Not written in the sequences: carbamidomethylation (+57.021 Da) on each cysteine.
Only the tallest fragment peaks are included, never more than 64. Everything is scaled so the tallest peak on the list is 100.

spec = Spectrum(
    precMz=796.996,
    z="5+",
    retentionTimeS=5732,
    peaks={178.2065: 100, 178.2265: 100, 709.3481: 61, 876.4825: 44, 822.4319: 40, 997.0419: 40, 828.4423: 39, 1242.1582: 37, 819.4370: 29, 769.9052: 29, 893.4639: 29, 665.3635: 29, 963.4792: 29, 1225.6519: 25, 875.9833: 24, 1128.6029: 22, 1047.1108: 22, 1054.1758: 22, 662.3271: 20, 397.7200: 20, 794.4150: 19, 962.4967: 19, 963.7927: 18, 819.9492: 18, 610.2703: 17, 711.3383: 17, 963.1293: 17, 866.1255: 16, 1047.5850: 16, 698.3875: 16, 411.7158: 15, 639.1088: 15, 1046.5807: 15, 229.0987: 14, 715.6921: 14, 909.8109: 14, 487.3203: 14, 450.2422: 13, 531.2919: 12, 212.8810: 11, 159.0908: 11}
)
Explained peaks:
* 487.3203 = y4
* 1225.6519 = y10
* 769.9052 = y13^2+
* 819.4370 = y14^2+
* 875.9833 = y15^2+
* 997.0419 = y16^2+
* 1046.5807 = y17^2+
* 1242.1582 = y20^2+
* 828.4423 = y20^3+
* 909.8109 = y22^3+
* 963.1293 = y23^3+
* 450.2422 = b4
* 610.2703 = b5
* 709.3481 = b6
* 822.4319 = b7
* 411.7158 = b7^2+
* 893.4639 = b8
* 1047.5850 = y9-H2O
* 962.4967 = b9-H2O
* 963.4792 = b9-NH3
* 229.0987 = internal PM
* 876.4825 = y15^2+ isotope
Match: QAHLCVLASNCDEPMYVK[+114.0429]LVEALCAEHQINLIK
Confidence: strong, 90%
Not ruled out: nothing close
PTMs: a diglycine remnant of ubiquitin on K18
Share of listed intensity explained: 54%
Bond coverage: 15 of 32
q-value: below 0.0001
From protein: Small ribosomal subunit protein eS12 (RPS12, P25398)
Position in protein: 46-78
Neutral mass: 3979.944 Da
Stretches of unproven order: Q1-L4, S9-N10, D12-E13, P14-Y16, E21-L23, C24-I29, N30-K33

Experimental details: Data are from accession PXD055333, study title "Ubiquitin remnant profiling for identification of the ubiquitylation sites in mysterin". Sample source (organism): Homo sapiens. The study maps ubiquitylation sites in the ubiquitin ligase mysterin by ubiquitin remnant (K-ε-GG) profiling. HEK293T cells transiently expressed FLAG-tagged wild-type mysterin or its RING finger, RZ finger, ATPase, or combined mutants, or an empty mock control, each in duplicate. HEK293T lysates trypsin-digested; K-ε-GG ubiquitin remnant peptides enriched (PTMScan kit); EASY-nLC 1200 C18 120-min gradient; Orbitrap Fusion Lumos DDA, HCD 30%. Sample conditions: strain: HEK293T; material: cells; genotype: mysterin RING finger mutant (H4014N) overexpression; extract: K-ε-GG ubiquitin remnant peptide enrichment. The proteins were cleaved with trypsin. Fragment spectra were generated by HCD and measured on Orbitrap Fusion Lumos.